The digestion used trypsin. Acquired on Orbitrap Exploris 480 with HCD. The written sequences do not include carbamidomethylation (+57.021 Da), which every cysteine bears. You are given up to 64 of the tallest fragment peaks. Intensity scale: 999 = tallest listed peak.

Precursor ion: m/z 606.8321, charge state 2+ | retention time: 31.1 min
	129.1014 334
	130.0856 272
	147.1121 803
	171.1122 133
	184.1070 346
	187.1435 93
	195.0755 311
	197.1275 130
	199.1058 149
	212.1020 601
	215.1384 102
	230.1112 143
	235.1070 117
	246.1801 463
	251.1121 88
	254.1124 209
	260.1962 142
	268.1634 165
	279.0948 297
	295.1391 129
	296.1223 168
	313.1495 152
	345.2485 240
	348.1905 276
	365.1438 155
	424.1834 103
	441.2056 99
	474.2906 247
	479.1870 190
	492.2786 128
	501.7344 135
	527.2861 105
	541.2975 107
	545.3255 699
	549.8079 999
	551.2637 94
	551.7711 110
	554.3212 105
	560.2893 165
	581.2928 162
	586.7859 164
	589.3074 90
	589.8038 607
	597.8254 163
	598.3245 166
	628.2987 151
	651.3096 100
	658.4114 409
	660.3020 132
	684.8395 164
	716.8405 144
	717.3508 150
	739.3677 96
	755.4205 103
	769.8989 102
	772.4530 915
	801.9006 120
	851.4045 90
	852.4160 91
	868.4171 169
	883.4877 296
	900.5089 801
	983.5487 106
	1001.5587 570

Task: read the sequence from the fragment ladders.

Precursor m/z 606.8321, charge 2+, neutral mass 1211.650 Da.

Beginning at water plus a proton (19.018), read the y ions from the C-terminus:
y1 147.1121: +128.0943 = K
y2 246.1801: +99.0680 = V
y3 345.2485: +99.0684 = V
y4 474.2906: +129.0421 = E
y5 545.3255: +71.0349 = A
y6 658.4114: +113.0859 = L/I
y7 772.4530: +114.0416 = N
y8 900.5089: +128.0559 = Q
y9 1001.5587: +101.0498 = T
Remaining mass between the last y ion and MH+: 211.10 = a gap that fits N + P (order open)

b series read N-terminus first; origin at a proton (1.007):
b2 212.1020: +211.0947 = a gap that fits N + P (order open)
b3 313.1495: +101.0475 = T
b4 441.2056: +128.0561 = Q
b? 739.3677: +298.1621 = a gap that this step does not resolve
b? 868.4171: +129.0494 = E
Mass difference, last b ion to MH+ minus H2O: 326.23 = a gap that this step does not resolve

These steps get as far as [gap 211.0947]TQNLAEVVK, leaving the gaps open. Each L may be isoleucine.

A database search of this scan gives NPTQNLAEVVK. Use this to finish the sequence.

211.0947: NP, 211.096 by calculation
Peptide mass: 1211.651 Da (calculated).

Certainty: 0.99
Fragment annotation: 129.1014 -> y(1)-H2O, 130.0856 -> y(1)-NH3, 147.1121 -> y(1), 171.1122 -> int(PT-CO), 184.1070 -> a(2), 195.0755 -> b(2)-NH3, 199.1058 -> int(PT), 212.1020 -> b(2), 230.1112 -> int(TQ), 246.1801 -> y(2), 295.1391 -> b(3)-H2O, 296.1223 -> b(3)-NH3, 313.1495 -> b(3), 345.2485 -> y(3), 424.1834 -> b(4)-NH3, 441.2056 -> b(4), 474.2906 -> y(4), 492.2786 -> y(9)-H2O++, 541.2975 -> y(10)-NH3++, 545.3255 -> y(5), 549.8079 -> y(10)++, 597.8254 -> prec-H2O++, 598.3245 -> prec-H2O++ iso1, 651.3096 -> b(6)-NH3, 658.4114 -> y(6), 739.3677 -> b(7), 755.4205 -> y(7)-NH3, 772.4530 -> y(7), 868.4171 -> b(8), 883.4877 -> y(8)-NH3, 900.5089 -> y(8), 983.5487 -> y(9)-H2O, 1001.5587 -> y(9)